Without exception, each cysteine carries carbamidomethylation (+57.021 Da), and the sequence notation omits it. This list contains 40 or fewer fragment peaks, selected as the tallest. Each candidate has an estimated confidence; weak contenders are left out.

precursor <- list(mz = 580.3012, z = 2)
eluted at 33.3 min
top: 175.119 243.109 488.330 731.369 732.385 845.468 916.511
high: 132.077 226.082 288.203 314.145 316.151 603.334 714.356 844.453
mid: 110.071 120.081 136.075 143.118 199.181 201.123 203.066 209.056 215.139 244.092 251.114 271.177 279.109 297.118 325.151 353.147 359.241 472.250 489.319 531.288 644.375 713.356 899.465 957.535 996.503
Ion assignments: 175.119 [y1], 203.066 [b2], 271.177 [y2-NH3], 288.203 [y2], 316.151 [b3], 359.241 [y3], 713.356 [y6-H2O], 731.369 [y6], 844.453 [y7], 957.535 [y8]
Interpretation: SDLIQDEALR (prob. 0.99)
Formula: C48H82N14O19
Theoretical neutral mass: 1158.5881 Da
Precursor mass error: -0.2 ppm
Share of listed intensity explained: 30%
Backbone bonds with an ion: 6 of 9
Order not shown by the fragments: S1-D2, Q5-E7

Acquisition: Sample conditions: run type: standard. Ion dissociation was performed by HCD. Origin: chemical peptide synthesis.